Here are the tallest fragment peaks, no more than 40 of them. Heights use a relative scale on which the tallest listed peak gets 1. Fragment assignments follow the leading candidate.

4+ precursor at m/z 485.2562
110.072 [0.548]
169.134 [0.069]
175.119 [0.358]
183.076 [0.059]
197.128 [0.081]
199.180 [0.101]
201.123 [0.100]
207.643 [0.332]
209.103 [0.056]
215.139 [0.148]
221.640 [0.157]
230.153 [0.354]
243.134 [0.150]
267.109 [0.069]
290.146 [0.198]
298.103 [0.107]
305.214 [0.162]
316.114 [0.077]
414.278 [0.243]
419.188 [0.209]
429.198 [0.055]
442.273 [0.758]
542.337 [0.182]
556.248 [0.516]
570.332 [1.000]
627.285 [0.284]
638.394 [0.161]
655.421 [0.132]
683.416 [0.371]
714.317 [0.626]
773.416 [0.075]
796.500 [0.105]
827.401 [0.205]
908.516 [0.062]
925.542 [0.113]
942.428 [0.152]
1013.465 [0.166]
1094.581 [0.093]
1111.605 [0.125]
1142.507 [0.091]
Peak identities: immonium H (110.07); y1 (175.12); int(IS) (201.12); int(AH) (209.10); int(LE-28) (215.14); b1^2+ (221.64); int(LE) (243.13); int(HE) (267.11); y2 (290.15); int(EAD-18) (298.10); tag ion (305.21); int(EAD) (316.11); a1 (414.28); y3 (419.19); int(LEAD) (429.20); b1 (442.27); a2 (542.34); y4 (556.25); b2 (570.33); y5 (627.29); a3 (655.42); b3 (683.42); y6 (714.32); b4 (796.50); y7 (827.40); b5-17 (908.52); b5 (925.54); y8 (942.43); y9 (1013.47); b7-17 (1094.58); b7 (1111.61); y10 (1142.51)
Potential peptides:
  (+304.21)-HQLLEADISAHEDR - near certain
Bonds covered: 13 of 13 | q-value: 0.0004 | Organism: Python bivittatus | Stretches of unproven order: none

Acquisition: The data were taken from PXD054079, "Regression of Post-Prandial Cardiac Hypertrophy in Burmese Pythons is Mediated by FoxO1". Source species: Python bivittatus. Conditions of this sample: material: heart ventricle tissue; mixed: pooled feeding timepoints (TMT multiplex). The digesting enzyme was trypsin. Note that the instrument was Q Exactive HF-X. The peak lists were processed by MaxQuant, which moves fragments of known charge to their 1+ m/z.